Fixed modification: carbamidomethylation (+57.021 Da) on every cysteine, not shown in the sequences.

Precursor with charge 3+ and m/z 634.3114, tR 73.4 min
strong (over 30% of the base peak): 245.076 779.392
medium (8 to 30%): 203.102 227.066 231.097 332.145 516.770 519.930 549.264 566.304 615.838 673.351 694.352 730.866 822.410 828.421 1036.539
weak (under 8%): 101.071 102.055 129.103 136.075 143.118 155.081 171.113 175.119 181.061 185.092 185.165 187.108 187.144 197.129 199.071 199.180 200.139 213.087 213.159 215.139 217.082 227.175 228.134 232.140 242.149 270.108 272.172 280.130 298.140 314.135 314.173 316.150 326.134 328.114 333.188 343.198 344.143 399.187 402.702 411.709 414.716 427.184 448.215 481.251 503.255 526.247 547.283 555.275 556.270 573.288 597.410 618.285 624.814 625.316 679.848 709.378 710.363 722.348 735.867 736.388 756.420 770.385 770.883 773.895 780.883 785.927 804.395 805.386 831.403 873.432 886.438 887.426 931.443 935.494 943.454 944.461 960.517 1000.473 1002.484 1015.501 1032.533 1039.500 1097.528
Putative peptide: EDVPDDVVAAYQGNRPR
ID confidence: confident
Could also be: none found
Modifications: none | Formula: C80H125N25O29 | Calculated mass: 1899.9075 Da | Mass error: +2.6 ppm | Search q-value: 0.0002 | Observed mass: 1899.912 Da
What each peak is:
mz,ion
101.071,imm. Q
102.055,a1
136.075,imm. Y
143.118,int. VA-28
171.113,int. VA
175.119,y1
185.092,int. PD-28
197.129,int. VP
213.087,int. PD
217.082,a2
227.066,b2-18
242.149,int. VAA
245.076,b2
272.172,y2
314.173,int. DVV
316.150,a3
326.134,b3-18
328.114,int. PDD
344.143,b3
427.184,int. DVPD
481.251,y8^2+
516.770,y9^2+
519.930,y14^3+
526.247,int. PDDVV
566.304,y10^2+
615.838,y11^2+
673.351,y12^2+
710.363,y6-17
722.348,y13-17^2+
730.866,y13^2+
770.385,y14-18^2+
770.883,y14-17^2+
779.392,y14^2+
873.432,y7-17
886.438,y16^2+
944.461,y8-17
1015.501,y9-17
1032.533,y9
Looks chimeric with: TETLQFVDTGR, 2+, precursor 633.82. Ions: b2 231.097, y2 232.140, b3 332.145, y3 333.188, y4 448.215, y5 547.283, b5 573.288, y6 694.352, y7 822.410, y8 935.494, y9 1036.539

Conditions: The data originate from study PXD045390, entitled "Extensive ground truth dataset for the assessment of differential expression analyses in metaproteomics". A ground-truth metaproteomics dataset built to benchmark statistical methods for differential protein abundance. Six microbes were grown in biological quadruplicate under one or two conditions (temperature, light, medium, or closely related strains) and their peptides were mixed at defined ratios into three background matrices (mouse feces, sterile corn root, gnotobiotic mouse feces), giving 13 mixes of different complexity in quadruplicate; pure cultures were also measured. The proteins had been digested by trypsin. Spectra from Orbitrap Exploris 480, fragmentation method HCD.